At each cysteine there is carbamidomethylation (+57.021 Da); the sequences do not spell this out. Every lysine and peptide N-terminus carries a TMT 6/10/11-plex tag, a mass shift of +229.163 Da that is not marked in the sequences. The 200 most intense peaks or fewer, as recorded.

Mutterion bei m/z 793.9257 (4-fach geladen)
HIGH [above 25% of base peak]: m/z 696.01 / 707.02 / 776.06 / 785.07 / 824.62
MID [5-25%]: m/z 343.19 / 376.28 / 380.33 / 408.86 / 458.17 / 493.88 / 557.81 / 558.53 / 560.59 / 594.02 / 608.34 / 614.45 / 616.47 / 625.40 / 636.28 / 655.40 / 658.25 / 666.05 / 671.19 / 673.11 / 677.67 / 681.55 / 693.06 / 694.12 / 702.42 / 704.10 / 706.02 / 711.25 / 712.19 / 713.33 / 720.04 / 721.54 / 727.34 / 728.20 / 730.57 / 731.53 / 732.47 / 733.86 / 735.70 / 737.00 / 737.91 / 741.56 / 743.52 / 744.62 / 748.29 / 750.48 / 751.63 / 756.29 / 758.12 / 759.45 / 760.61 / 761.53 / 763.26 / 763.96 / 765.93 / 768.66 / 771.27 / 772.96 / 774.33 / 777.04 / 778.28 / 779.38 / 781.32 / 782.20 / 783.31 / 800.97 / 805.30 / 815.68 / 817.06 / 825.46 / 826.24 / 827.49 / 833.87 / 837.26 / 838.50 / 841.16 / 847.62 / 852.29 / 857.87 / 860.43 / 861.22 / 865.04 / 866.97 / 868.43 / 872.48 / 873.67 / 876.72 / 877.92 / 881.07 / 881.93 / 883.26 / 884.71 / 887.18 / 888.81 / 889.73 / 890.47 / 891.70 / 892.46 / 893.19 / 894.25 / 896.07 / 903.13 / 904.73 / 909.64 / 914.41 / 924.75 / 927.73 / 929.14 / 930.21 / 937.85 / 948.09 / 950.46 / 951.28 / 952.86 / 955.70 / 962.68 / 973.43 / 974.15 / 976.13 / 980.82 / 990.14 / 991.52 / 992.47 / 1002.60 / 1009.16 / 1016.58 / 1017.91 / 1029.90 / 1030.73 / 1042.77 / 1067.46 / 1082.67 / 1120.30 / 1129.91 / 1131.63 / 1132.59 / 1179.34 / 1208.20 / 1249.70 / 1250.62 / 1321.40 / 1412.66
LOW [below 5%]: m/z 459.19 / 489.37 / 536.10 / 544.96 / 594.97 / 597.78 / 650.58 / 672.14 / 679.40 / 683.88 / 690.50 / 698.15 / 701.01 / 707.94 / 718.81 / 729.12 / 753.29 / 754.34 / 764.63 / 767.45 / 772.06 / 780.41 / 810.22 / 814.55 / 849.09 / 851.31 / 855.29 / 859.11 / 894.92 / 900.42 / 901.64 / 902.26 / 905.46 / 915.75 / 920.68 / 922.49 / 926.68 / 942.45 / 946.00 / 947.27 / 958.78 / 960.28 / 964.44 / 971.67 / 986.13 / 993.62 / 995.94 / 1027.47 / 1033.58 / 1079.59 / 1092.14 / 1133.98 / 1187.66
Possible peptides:
1) LPEGTTYEEYLGAEYLQAVGNIRK (high, 99%)
Molecular formula: C138[13C]8H228N32[15N]2O44 | Calculated monoisotopic mass: 3171.6858 Da | Error: -3.8 ppm | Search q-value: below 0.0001 | Measured neutral mass: 3171.674 Da | Order taken from the database: P2-T5, T6-Y7, G12-A13, N21-R23
Ions assigned:
| m/z | ion |
|---|---|
| 343.19 | b1 |
| 376.28 | y1 |
| 380.33 | y4++ |
| 408.86 | y5++ |
| 493.88 | y7++ |
| 557.81 | y8++ |
| 614.45 | y9++ |
| 696.01 | y10++ |
| 707.02 | b10++ |
| 727.34 | b5 |
| 760.61 | y11++ |
| 824.62 | y13++ |
| 827.49 | b13++ |
| 881.07 | y14++ |
| 962.68 | y15++ |
| 991.52 | b7 |
| 1029.90 | b16++ |
| 1129.91 | b18++ |
| 1179.34 | b19++ |
| 1249.70 | b9 |
| 1250.62 | b9 isotope |
| 1412.66 | b10 |

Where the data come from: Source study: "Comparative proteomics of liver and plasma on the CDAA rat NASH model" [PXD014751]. Source species: Rattus norvegicus. Sample details: strain: Han Wistar (RjHan:WI); time: 12 weeks on diet; diet: CDAA and CSAA animals mixed in one TMT plex. Digestion protease: trypsin. Which instrument and fragmentation? Orbitrap Fusion Lumos and CID. MS2 resolution: low (0.5 m/z tolerance).